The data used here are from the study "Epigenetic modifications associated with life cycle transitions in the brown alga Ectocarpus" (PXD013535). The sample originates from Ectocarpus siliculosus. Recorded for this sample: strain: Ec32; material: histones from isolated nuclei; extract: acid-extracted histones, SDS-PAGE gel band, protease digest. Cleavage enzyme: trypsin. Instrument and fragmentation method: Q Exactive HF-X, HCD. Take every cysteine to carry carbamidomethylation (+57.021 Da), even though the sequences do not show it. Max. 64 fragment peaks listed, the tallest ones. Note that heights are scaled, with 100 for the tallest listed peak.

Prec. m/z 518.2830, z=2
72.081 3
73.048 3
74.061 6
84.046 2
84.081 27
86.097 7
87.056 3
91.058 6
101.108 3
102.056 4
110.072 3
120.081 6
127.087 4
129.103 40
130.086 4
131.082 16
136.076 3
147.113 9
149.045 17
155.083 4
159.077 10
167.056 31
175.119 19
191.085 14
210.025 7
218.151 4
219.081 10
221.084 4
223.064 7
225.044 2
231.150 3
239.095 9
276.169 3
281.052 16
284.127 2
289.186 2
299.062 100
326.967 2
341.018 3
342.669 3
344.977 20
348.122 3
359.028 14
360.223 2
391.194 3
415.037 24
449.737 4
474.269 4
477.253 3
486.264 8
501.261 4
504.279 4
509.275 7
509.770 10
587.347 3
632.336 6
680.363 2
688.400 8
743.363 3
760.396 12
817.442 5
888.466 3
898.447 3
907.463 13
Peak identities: 175.119 y1 +R; 391.194 y3 +TD; 504.279 y4 +L; 632.336 y5 +Q; 760.396 y6 +Q; 907.463 y7 +F; 276.169 b2 +KF; 486.264 y4-18; 743.363 y6-17; 101.108 a1; 509.275 p-18^2+; 509.770 p-17^2+; 74.061 imm T; 84.046 imm Q-17; 84.081 imm K-17; 86.097 imm L/I; 120.081 imm F
Suggested sequence: KFQQLTDR - secure
Modifications: none
Molecular formula: C45H74N14O14
Calculated mass: 1034.5509 Da
Precursor mass error: +0.5 ppm
Intensity explained: 23%
Cleavages seen: 6 of 7
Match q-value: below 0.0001
Protein match: ZNF598/HEL2 PAH domain-containing protein (Esi_0638_0005, D7G5E7)
Neutral mass: 1034.551 Da
Looks chimeric with: M(ox)AETLNAAAK/2 at m/z 518.26, with 147.113 y1; 218.151 y2; 219.081 b2; 289.186 y3; 348.122 b3; 360.223 y4; 474.269 y5; 688.400 y7; 817.442 y8